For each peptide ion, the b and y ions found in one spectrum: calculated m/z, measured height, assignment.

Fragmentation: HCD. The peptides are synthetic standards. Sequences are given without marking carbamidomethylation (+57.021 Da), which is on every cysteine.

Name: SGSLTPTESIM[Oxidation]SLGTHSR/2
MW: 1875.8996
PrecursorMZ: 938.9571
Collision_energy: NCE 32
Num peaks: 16
175.119 47 y1
232.093 185 b3
262.151 58 y2
399.210 76 y3
446.225 206 b5
500.258 48 y4
557.279 169 y5
716.348 768 y13^2
757.395 206 y7
766.872 238 y14^2
904.431 155 y8
1017.515 75 y9
1104.547 232 y10
1233.589 139 y11
1334.637 58 y12
1431.690 999 y13

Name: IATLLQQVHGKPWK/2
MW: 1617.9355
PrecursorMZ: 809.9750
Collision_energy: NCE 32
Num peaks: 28
147.113 149 y1
185.128 253 b2
286.176 553 b3
333.192 175 y2
399.260 328 b4
430.245 999 y3
512.344 102 b5
554.307 42 y9^2
558.340 103 y4
610.849 145 y10^2
615.361 382 y5
640.403 67 b6
667.391 154 y11^2
717.914 287 y12^2
736.922 49 b13^2
752.420 469 y6
753.433 280 y13^2
768.461 90 b7
851.489 216 y7
867.530 77 b8
979.547 225 y8
1004.589 92 b9
1061.610 47 b10
1107.606 357 y9
1189.705 287 b11
1220.690 350 y10
1333.774 81 y11
1434.822 70 y12

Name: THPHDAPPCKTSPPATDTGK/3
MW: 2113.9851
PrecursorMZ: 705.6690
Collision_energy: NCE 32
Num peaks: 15
147.113 28 y1
239.114 856 b2
305.182 190 y3
393.703 47 y8^2
571.264 46 b10^2
588.253 45 b5
659.290 145 b6
665.304 50 b12^2
728.859 310 y14^2
764.377 164 y15^2
786.399 426 y8
873.431 170 y9
890.420 61 y17^2
938.947 999 y18^2
974.479 215 y10

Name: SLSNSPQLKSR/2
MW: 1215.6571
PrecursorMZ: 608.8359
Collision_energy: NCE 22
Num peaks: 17
175.119 45 y1
201.123 223 b2
262.151 212 y2
288.155 56 b3
364.724 34 y6^2
390.246 48 y3
408.240 39 y7^2
465.262 143 y8^2
489.230 177 b5
508.778 999 y9^2
565.320 116 y10^2
728.441 511 y6
815.473 234 y7
827.426 43 b8
929.516 131 y8
1016.548 373 y9
1042.553 34 b10

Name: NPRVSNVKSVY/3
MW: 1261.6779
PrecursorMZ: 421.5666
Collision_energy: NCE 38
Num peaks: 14
182.081 999 y1
212.103 16 b2
281.150 29 y2
334.677 13 b6^2
368.204 74 b3
467.272 35 b4
491.775 56 b9^2
496.277 125 y4
526.298 22 y9^2
554.305 157 b5
595.345 23 y5
668.347 163 b6
709.388 24 y6
767.416 121 b7

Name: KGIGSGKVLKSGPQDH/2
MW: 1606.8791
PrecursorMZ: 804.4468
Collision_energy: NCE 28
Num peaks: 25
156.077 212 y1
271.104 84 y2
299.208 22 b3
356.229 19 b4
443.261 24 b5
496.215 49 y4
553.237 87 y5
628.378 73 b7
640.269 162 y6
655.347 64 y13^2
669.399 35 b14^2
711.889 80 y14^2
726.912 999 b15^2
740.399 310 y15^2
768.363 99 y7
840.530 110 b9
881.448 85 y8
968.625 109 b10
980.516 75 y9
1055.657 45 b11
1112.679 41 b12
1165.632 50 y11
1309.686 56 y13
1337.790 44 b14
1452.817 107 b15

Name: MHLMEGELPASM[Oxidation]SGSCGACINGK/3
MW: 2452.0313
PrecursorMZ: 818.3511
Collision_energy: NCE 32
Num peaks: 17
147.113 114 y1
204.134 249 y2
269.107 328 b2
318.177 383 y3
382.191 369 b3
431.261 160 y4
513.231 128 b4
591.292 142 y5
642.274 202 b5
719.350 261 y7
756.816 282 y15^2
828.338 605 b7
879.381 142 y8
941.422 999 b8
1023.435 206 y10
1109.512 94 b10
1110.467 450 y11